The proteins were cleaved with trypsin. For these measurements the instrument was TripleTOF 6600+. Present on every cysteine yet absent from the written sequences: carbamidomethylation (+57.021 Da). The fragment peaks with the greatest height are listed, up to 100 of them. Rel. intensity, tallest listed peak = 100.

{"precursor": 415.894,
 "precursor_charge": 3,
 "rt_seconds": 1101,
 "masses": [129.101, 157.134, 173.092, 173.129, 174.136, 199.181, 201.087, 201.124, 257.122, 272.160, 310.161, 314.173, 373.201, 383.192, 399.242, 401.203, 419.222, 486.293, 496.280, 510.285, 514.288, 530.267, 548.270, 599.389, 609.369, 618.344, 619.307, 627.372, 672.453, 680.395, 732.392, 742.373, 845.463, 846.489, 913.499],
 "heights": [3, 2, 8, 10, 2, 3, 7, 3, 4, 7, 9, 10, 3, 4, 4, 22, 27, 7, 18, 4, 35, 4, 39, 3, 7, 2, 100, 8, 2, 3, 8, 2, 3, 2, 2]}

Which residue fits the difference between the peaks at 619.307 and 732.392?
Observed 113.085, residue mass 113.084, matched to leucine or isoleucine (L/I).

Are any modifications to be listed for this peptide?
Nope.

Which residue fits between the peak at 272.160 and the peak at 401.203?
The gap amounts to 129.043; the matching residue is glutamate (E) at residue mass 129.043.

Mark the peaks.
419.222 y4
548.270 y5
619.307 y6
310.161 y6++
732.392 y7
845.463 y8
201.124 b2
272.160 b3
401.203 b4
514.288 b5
627.372 b6
173.092 y3-NH3++
530.267 y5-H2O
383.192 b4-H2O
496.280 b5-H2O
609.369 b6-H2O
680.395 b7-H2O
173.129 a2
486.293 a5
201.087 int. AE
314.173 int. AEL

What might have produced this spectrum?
1. TVAELIAEGNTK, probability 99%

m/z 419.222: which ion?
The peak at m/z 419.222 belongs to y4, i.e. the last 4 residues (GNTK), charge 1+.

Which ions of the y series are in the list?
y4, y5, y6, y7 and y8.

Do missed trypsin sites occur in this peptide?
No, none.

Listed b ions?
b2, b3, b4, b5 and b6.